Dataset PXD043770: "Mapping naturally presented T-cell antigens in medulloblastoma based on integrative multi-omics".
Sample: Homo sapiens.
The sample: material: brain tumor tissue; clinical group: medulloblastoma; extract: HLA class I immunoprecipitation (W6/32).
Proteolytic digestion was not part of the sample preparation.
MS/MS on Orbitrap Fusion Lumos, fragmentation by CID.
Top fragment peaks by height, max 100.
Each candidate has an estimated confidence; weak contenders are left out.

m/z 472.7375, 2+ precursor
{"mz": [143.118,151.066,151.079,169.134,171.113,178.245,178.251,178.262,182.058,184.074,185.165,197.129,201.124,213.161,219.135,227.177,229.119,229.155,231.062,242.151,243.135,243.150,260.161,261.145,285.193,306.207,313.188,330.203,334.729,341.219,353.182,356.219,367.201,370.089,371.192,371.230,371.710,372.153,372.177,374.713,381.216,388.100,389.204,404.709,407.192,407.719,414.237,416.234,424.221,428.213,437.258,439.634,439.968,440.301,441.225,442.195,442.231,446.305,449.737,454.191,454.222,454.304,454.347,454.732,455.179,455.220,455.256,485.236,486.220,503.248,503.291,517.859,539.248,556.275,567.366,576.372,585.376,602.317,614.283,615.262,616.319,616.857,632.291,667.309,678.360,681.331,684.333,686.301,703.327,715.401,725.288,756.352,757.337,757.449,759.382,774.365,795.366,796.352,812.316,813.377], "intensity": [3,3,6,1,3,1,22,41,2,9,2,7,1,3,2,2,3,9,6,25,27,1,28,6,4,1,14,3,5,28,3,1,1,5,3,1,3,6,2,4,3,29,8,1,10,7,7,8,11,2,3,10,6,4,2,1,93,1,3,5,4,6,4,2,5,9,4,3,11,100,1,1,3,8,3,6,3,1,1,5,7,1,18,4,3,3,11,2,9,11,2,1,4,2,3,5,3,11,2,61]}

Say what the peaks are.
y4 at 503.248, b5 at 442.231, b8 at 813.377, y2-H2O at 243.135, b3 at 242.151, y5 at 632.291, b4 at 313.188, y4-NH3 at 486.220, b7 at 684.333, b5-H2O at 424.221, b8-NH3 at 796.352, y6 at 703.327, b6 at 556.275, y3 at 389.204, a5 at 414.237, int. ENQ at 372.153, y2 at 261.145, y5-NH3 at 615.262, y7 at 774.365, b7-NH3 at 667.309, a4 at 285.193, y7-NH3 at 757.337, y3-H2O at 371.192, b2 at 171.113, a2 at 143.118, y4-H2O at 485.236, b6-NH3 at 539.248, b8-H2O at 795.366, y6-NH3 at 686.301, y3-NH3 at 372.177, y5-H2O at 614.283, y7-H2O at 756.352

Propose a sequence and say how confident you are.
GLAAENQEL
Match confidence: 0.99

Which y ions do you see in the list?
y2, y3, y4, y5, y6 and y7.

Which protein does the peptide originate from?
CREB/ATF bZIP transcription factor (CREBZF, Q9NS37), residues 238 to 246.

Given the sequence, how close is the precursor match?
The expected m/z is 472.7378, making the error -0.7 ppm.